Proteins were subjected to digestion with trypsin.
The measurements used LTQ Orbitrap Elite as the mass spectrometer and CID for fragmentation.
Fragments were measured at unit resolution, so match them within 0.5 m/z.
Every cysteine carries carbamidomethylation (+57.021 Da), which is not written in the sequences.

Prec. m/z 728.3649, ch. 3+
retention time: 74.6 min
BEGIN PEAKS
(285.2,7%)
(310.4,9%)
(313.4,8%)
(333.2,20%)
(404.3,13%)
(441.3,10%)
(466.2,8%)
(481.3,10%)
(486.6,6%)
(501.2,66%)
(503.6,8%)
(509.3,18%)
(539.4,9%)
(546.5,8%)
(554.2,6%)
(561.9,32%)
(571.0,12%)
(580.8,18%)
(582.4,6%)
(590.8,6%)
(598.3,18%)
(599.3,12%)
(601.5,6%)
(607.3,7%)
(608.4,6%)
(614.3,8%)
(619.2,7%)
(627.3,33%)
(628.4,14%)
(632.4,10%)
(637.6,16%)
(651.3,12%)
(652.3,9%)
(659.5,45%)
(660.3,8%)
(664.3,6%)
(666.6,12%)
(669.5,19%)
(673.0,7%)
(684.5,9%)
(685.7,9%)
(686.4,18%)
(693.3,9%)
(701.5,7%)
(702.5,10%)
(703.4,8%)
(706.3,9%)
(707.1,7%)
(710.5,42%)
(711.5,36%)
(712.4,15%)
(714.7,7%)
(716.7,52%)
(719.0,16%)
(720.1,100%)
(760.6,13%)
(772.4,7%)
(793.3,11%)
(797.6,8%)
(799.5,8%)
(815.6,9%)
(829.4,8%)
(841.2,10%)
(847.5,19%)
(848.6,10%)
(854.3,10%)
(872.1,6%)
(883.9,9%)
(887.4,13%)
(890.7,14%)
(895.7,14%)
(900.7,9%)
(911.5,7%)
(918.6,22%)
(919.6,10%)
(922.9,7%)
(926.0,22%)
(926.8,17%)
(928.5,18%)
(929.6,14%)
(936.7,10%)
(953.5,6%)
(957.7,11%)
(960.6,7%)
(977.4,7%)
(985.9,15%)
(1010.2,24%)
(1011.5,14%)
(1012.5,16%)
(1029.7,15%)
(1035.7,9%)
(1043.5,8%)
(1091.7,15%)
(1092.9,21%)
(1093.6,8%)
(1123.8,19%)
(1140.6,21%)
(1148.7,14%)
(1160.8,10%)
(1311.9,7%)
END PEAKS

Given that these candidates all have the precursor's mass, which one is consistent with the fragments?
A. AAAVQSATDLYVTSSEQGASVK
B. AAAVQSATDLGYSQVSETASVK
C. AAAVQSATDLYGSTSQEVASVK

Answer: C

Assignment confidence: almost certain
Peak annotations: a4 285.2 | b4 313.4 | y3 333.2 | y4 404.3 | b5 441.3 | b11++ 546.5 | b7-NH3 582.4 | y6-H2O 614.3 | y6 632.4 | y7 760.6 | y15++ 793.3 | b9 815.6 | y8-H2O 829.4 | b17++ 841.2 | y8 847.5 | y8 13C 848.6 | y17++ 872.1 | b18++ 890.7 | b10-NH3 911.5 | b19++ 926.0 | b10 928.5 | b10 13C 929.6 | b20-H2O++ 960.6 | y19++ 985.9 | b21-H2O++ 1010.2 | y10 1035.7 | b11 1091.7 | b12 1148.7